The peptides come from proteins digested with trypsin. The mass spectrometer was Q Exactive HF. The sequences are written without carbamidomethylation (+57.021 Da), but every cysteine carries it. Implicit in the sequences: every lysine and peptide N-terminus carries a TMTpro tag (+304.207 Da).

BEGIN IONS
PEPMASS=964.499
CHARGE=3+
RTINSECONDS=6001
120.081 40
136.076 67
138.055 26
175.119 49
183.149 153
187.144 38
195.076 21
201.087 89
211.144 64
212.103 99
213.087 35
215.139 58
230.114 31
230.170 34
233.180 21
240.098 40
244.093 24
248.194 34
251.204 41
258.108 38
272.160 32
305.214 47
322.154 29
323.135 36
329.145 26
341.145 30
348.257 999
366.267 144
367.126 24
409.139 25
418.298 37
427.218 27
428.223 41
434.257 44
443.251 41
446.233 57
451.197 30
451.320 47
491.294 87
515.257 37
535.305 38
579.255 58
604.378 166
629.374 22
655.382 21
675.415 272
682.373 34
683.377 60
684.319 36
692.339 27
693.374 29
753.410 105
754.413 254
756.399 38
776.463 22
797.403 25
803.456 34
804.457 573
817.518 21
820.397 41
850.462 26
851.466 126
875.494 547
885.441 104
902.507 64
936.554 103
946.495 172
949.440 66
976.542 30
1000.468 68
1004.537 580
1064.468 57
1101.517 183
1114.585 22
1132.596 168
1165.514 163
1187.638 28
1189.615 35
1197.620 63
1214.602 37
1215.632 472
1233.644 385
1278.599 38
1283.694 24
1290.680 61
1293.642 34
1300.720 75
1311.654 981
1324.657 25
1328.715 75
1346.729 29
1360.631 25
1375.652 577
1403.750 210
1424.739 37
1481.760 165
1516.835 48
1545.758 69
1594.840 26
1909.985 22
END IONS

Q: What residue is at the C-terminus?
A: Arginine [R].

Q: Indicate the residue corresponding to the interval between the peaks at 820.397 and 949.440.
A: The spacing of 129.043 matches glutamate (E), whose residue mass is 129.043.

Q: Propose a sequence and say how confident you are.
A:
* WLAEAEQTLGLPITDEQIQEM[Oxidation]R	0.99

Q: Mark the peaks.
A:
y1 175.12
y2 322.15
y3 451.20
y4 579.26
y5 692.34
y6 820.40
y7 949.44
y8 1064.47
y9 1165.51
y10 1278.60
y11 1375.65
y13 1545.76
b1 491.29
b2 604.38
b3 675.42
b4 804.46
b5 875.49
b6 1004.54
b7 1132.60
b8 1233.64
b9 1346.73
b10 1403.75
b11 1516.84
y4-CH4SO 515.26
y6-CH4SO 756.40
y7-CH4SO 885.44
y8-CH4SO 1000.47
y9-CH4SO 1101.52
y10-CH4SO 1214.60
y11-CH4SO 1311.65
y12-CH4SO 1424.74
y13-CH4SO 1481.76
y14-CH4SO 1594.84
b7-H2O 1114.59
b8-H2O 1215.63
b9-H2O 1328.72
a4 776.46
a6 976.54
internal LP-CO 183.15
internal TL-CO 187.14
internal AE 201.09
internal LP 211.14
internal QT-H2O 212.10
internal TL 215.14
internal QT 230.11
internal EQ-H2O 240.10
internal EQ 258.11
internal TLG 272.16
internal AEQ 329.15
internal PITD 427.22
internal PITDEQ 684.32
cleaved tag 305.21

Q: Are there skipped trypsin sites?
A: There are none.

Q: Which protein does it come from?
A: Adenylosuccinate lyase (Adsl, A6HSY1), residues 45 to 66.

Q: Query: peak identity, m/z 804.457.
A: m/z 804.457: b4, the first 4 residues (WLAE), charge 1+.

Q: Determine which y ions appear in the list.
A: y1, y2, y3, y4, y5, y6, y7, y8, y9, y10, y11 and y13.